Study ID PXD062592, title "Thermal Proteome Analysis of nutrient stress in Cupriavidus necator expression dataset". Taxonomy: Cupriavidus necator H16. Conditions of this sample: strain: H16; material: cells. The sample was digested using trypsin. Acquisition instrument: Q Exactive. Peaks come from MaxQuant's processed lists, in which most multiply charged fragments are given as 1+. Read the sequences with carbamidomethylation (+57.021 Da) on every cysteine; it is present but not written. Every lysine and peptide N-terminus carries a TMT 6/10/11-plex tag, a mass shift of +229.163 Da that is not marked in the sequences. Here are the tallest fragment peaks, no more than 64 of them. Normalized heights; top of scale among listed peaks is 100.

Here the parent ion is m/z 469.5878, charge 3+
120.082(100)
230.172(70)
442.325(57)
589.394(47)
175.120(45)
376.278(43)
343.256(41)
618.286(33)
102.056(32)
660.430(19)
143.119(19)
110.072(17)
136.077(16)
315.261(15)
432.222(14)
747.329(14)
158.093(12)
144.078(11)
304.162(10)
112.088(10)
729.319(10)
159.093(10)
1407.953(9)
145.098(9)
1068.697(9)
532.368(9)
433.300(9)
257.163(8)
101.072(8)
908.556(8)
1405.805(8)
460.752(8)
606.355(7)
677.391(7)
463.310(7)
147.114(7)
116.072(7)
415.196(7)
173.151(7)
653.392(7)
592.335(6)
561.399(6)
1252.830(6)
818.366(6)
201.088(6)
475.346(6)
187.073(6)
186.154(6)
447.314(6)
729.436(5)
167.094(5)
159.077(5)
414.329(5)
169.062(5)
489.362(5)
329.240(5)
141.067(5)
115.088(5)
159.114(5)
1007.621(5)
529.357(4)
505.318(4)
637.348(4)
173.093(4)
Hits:
1. IVFAEGEQER (99%)
Mods: only the fixed ones; Monoisotopic mass: 1405.7404 Da; Mass error: +0.8 ppm; Matched intensity: 65%; Protein's organism: Cupriavidus necator; Residues the ladder does not order: G6-E7
Assigned peaks: 120.082: imm(F), 230.172: intact tag, 442.325: b2, 589.394: b3, 175.120: y1, 343.256: b1, 618.286: y5, 102.056: imm(E), 660.430: b4, 315.261: a1, 432.222: y3, 747.329: y6, 158.093: y1-NH3, 304.162: y2, 112.088: imm(R-NH3), 729.319: y6-H2O, 101.072: imm(Q), 415.196: y3-NH3, 561.399: a3, 818.366: y7, 201.088: int. AE, 187.073: int. EG, 159.077: int. EG-CO, 414.329: a2, 169.062: int. EG-H2O, 173.093: int. AE-CO